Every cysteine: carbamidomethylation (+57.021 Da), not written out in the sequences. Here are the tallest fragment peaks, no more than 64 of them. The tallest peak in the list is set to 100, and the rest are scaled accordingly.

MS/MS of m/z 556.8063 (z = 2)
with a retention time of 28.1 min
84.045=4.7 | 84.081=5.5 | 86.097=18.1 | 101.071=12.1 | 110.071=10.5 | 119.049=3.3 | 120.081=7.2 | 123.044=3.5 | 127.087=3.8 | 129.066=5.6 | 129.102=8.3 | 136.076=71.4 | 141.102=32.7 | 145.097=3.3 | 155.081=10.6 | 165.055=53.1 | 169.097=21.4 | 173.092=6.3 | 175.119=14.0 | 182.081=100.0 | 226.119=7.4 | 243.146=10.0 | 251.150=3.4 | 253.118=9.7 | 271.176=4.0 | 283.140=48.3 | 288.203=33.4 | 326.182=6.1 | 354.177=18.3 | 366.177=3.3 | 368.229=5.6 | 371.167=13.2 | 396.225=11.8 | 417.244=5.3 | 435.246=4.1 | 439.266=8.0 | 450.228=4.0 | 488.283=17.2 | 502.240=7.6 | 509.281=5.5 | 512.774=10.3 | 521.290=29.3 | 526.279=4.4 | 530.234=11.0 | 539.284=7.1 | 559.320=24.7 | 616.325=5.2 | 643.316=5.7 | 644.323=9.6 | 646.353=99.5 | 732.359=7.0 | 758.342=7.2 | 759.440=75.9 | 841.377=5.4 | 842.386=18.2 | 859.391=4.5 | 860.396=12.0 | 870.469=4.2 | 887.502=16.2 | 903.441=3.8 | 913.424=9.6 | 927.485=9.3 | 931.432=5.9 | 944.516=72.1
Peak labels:
* 175.119 = y1 +R
* 288.203 = y2 +I
* 417.244 = y3 +E
* 488.283 = y4 +A
* 559.320 = y5 +A
* 646.353 = y6 +S
* 759.440 = y7 +L
* 887.502 = y8 +Q
* 944.516 = y9 +G
* 521.290 = y10 2+ +P
* 169.097 = b2 +AP
* 226.119 = b3 +G
* 354.177 = b4 +Q
* 271.176 = y2-NH3
* 870.469 = y8-NH3
* 435.246 = y8-H2O 2+
* 927.485 = y9-NH3
* 512.774 = y10-NH3 2+
* 141.102 = a2
* 326.182 = a4
* 127.087 = int(PG-CO)
* 155.081 = int(PG)
* 283.140 = int(PGQ)
* 396.225 = int(PGQL)
* 84.045 = imm E-H2O
* 86.097 = imm L/I
* 101.071 = imm Q
Call: APGQLSAAEIR
Conf.: 0.99
Mods: none | Chemical formula: C47H81N15O16 | Monoisotopic mass: 1111.5986 Da | Mass error: -0.5 ppm | Intensity explained: 57% | Backbone bonds with an ion: 10 of 10 | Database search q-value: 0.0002 | Order not fixed by the main ion series: none

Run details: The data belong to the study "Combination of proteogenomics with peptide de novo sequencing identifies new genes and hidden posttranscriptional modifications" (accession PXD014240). Organism: Sordaria macrospora. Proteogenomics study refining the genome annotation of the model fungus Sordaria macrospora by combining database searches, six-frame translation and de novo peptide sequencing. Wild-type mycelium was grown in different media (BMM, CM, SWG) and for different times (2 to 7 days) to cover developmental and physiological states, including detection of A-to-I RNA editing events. Sample conditions: strain: R19027 (wild type); genotype: wild type; genome: PRJNA391581; material: mycelium; time: 7 days; medium: BMM liquid medium; method: trypsin digestion, pH 8. Proteins were proteolysed with trypsin.